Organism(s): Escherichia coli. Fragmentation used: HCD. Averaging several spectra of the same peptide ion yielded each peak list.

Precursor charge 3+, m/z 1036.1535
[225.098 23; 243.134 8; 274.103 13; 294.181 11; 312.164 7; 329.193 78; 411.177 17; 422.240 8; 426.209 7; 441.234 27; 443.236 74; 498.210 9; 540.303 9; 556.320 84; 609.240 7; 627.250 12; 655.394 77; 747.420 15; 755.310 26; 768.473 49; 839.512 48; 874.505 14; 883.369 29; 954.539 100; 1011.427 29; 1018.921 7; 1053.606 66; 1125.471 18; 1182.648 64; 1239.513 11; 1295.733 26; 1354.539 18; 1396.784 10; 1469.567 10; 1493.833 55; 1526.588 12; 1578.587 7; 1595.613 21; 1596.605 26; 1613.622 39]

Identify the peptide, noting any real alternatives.
SHWSEQQQNNDN(deam)GSPTLEVDALVLNPGR, secure

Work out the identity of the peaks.
329.193 y3
443.236 y4
556.320 y5
655.394 y6
768.473 y7
839.512 y8
954.539 y9
1053.606 y10
1182.648 y11
1295.733 y12
1396.784 y13
1493.833 y14
747.420 y14++
225.098 b2
411.177 b3
498.210 b4
627.250 b5
755.310 b6
883.369 b7
1011.427 b8
1125.471 b9
1239.513 b10
1354.539 b11
1469.567 b12
1526.588 b13
1613.622 b14
312.164 y3-NH3
426.209 y4-NH3
609.240 b5-H2O
1595.613 b14-H2O
1596.605 b14-NH3
1018.921 b18-NH3++
243.134 int(LE)
441.234 int(PTLE)
540.303 int(PTLEV)

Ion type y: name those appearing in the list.
y3, y4, y5, y6, y7, y8, y9, y10, y11, y12, y13 and y14.

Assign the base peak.
m/z 954.539 is identified as y9, representing the last 9 residues (DALVLNPGR), charge 1+.

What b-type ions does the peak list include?
b2, b3, b4, b5, b6, b7, b8, b9, b10, b11, b12, b13 and b14.